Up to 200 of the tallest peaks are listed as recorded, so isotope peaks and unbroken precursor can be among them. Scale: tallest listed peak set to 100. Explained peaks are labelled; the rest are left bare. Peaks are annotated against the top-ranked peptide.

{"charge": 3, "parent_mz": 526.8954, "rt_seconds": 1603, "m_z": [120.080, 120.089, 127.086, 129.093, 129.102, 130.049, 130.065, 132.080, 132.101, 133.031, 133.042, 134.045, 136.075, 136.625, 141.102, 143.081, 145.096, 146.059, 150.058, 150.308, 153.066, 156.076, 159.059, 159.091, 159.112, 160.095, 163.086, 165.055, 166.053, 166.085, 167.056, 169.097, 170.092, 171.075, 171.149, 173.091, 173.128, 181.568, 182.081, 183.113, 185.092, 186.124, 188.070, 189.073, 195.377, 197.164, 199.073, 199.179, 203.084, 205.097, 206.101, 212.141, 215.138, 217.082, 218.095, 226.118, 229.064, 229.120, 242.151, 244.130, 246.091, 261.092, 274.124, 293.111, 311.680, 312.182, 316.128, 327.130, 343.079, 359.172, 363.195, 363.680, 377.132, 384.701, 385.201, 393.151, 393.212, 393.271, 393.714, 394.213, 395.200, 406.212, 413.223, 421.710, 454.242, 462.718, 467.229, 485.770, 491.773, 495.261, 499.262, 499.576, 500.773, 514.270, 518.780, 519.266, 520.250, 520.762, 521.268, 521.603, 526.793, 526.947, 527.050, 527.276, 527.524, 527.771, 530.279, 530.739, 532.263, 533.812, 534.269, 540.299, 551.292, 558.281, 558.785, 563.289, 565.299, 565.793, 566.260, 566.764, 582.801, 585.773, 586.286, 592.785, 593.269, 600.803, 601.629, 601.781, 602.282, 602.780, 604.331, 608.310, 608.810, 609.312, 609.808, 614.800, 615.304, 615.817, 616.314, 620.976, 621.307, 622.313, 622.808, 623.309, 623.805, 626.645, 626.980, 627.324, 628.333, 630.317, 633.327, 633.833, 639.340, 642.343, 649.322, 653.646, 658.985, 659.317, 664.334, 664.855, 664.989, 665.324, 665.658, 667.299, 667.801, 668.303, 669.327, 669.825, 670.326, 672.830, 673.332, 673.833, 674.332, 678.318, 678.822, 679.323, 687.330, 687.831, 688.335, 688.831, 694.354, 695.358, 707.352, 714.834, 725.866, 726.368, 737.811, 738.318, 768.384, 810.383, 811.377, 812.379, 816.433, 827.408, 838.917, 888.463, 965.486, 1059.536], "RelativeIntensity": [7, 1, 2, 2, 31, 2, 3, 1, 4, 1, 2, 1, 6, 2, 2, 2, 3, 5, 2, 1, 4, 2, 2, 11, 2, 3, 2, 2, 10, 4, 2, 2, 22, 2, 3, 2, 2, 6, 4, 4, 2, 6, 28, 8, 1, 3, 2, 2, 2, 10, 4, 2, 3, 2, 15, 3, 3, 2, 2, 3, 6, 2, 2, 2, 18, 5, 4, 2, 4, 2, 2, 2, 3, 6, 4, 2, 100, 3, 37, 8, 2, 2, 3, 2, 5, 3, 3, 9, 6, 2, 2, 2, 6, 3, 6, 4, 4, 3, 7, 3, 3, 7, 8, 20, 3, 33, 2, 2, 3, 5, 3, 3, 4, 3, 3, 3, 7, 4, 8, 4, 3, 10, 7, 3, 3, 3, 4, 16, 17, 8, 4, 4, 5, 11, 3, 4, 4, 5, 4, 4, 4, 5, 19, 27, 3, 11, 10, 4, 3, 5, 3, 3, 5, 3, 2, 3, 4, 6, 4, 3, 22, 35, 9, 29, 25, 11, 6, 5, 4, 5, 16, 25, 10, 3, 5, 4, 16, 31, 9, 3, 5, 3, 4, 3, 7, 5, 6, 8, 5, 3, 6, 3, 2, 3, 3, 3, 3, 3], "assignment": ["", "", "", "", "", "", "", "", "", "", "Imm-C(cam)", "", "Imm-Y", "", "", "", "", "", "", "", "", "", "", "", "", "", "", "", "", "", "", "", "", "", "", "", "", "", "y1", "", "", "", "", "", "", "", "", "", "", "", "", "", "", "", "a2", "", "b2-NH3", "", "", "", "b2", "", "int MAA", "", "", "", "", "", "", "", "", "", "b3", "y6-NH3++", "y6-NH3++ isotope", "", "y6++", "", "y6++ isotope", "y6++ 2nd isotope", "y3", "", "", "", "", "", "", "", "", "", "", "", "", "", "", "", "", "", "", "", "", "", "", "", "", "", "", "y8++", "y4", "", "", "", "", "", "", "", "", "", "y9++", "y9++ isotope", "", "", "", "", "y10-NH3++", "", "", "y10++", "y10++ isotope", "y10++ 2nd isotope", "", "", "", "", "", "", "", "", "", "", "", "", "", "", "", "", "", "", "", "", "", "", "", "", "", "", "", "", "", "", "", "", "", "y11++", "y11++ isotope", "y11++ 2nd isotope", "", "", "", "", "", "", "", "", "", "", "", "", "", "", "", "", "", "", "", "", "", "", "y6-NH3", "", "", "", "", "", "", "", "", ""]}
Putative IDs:
1. NMMAAC(+57.02)DPRHGRY (0.99)
Monoisotopic mass: 1577.6650 Da
Precursor mass error: -0.4 ppm
Matched intensity: 25%
Cleavages seen: 8 of 12
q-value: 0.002
Precursor neutral mass: 1577.664 Da
Specificity: one end was not made by the enzyme

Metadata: The sample originates from Homo sapiens. Protein digestion was performed with chymotrypsin. These are HCD spectra acquired on Orbitrap Eclipse.